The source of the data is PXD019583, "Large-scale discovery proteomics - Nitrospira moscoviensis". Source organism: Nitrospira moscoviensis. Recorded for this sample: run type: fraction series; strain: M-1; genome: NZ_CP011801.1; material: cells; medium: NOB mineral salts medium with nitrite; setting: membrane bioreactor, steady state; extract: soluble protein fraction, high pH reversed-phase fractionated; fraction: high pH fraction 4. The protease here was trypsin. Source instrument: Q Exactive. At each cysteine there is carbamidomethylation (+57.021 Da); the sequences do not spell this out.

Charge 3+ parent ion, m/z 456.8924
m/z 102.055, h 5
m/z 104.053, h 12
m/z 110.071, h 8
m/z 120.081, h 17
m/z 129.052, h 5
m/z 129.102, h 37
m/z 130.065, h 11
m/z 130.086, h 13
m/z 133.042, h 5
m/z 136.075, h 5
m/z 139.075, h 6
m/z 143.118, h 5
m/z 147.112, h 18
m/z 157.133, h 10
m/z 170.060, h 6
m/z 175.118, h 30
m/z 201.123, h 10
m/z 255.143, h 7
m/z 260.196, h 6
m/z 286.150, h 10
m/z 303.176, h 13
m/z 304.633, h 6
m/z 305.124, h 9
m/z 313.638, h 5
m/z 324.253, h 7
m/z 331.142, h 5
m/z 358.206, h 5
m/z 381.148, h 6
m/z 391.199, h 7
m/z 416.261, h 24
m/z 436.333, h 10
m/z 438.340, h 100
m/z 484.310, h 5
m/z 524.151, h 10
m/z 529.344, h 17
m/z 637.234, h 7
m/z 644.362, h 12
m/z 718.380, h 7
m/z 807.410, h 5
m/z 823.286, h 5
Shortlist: {"QDHCLADLLQR": 0.99}
Mods: only the fixed ones | Molecular formula: C56H93N19O19S | Precursor error: -4.5 ppm | Matched intensity: 31% | Source protein: Formyltetrahydrofolate deformylase (purU, A0A0K2G6V3) | Species: Nitrospira moscoviensis | Precursor neutral mass: 1367.655 Da | Order not shown by the fragments: Q1-H3, C4-L5
Marked peaks: 175.118 [y(1)] | 303.176 [y(2)] | 416.261 [y(3)] | 529.344 [y(4)] | 644.362 [y(5)] | 358.206 [y(6)²⁺] | 381.148 [b(3)] | 286.150 [y(2)-NH3] | 524.151 [b(4)-NH3] | 637.234 [b(5)-NH3] | 823.286 [b(7)-NH3] | 110.071 [immonium H] | 133.042 [immonium C(cam)]